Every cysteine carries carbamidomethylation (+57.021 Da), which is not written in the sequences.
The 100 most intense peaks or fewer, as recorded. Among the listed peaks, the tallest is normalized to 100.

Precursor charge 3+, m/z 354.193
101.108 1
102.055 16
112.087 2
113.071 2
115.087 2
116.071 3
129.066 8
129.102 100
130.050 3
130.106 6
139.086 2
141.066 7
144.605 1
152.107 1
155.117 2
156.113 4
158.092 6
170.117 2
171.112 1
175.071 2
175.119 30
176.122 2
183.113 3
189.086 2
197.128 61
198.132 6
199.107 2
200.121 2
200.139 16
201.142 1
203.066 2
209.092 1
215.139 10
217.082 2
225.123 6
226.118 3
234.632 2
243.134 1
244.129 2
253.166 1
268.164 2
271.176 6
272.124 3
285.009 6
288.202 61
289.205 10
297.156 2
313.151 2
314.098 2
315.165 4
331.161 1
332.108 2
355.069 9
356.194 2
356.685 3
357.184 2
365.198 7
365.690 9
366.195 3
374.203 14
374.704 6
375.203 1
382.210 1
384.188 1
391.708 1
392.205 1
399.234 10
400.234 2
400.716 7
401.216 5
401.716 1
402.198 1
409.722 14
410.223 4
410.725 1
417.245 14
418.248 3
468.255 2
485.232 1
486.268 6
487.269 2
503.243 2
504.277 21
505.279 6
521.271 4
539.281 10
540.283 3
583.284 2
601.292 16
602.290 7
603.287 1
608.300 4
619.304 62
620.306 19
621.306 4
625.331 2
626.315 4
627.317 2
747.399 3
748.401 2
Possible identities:
* ELAKDSELR: 0.99
Modifications: none
Calculated mass: 1059.5560 Da
Share of listed intensity explained: 63%
Backbone bonds with an ion: 7 of 8
Protein: KRR1 small subunit processome component homolog (KRR1, Q13601)
Position in protein: 227-235
Organism: Homo sapiens
Neutral mass: 1059.557 Da
Assigned peaks: 175.119 = y1, 288.202 = y2, 144.605 = y2²⁺, 417.245 = y3, 504.277 = y4, 619.304 = y5, 747.399 = y6, 374.203 = y6²⁺, 409.722 = y7²⁺, 243.134 = b2, 158.092 = y1-NH3, 271.176 = y2-NH3, 399.234 = y3-H2O, 200.121 = y3-H2O²⁺, 486.268 = y4-H2O, 244.129 = y4-NH3²⁺, 601.292 = y5-H2O, 365.198 = y6-H2O²⁺, 365.690 = y6-NH3²⁺, 400.716 = y7-H2O²⁺, 225.123 = b2-H2O, 539.281 = b5-H2O, 626.315 = b6-H2O, 102.055 = a1, 215.139 = a2, 175.071 = int(DS-CO), 189.086 = int(SE-CO), 200.139 = int(AK), 203.066 = int(DS), 217.082 = int(SE), 313.151 = int(KDS-H2O), 314.098 = int(DSE-H2O), 315.165 = int(AKD), 331.161 = int(KDS), 332.108 = int(DSE), 402.198 = int(AKDS), 101.108 = immonium K, 112.087 = immonium R-NH3, 176.122 = y1 iso1, 201.142 = int(AK) iso1, 289.205 = y2 iso1, 366.195 = y6-NH3²⁺ iso1, 374.704 = y6²⁺ iso1, 375.203 = y6²⁺ iso2, 400.234 = y3-H2O iso1, 401.216 = y7-H2O²⁺ iso1, 401.716 = y7-H2O²⁺ iso2, 410.223 = y7²⁺ iso1, 410.725 = y7²⁺ iso2, 418.248 = y3 iso1, 487.269 = y4-H2O iso1, 505.279 = y4 iso1, 540.283 = b5-H2O iso1, 602.290 = y5-H2O iso1, 620.306 = y5 iso1, 621.306 = y5 iso2, 627.317 = b6-H2O iso1, 748.401 = y6 iso1

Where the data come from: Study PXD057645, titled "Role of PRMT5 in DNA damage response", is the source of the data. Sample species: Homo sapiens. Protease: trypsin. How were the spectra acquired? On Orbitrap Exploris 240, using HCD.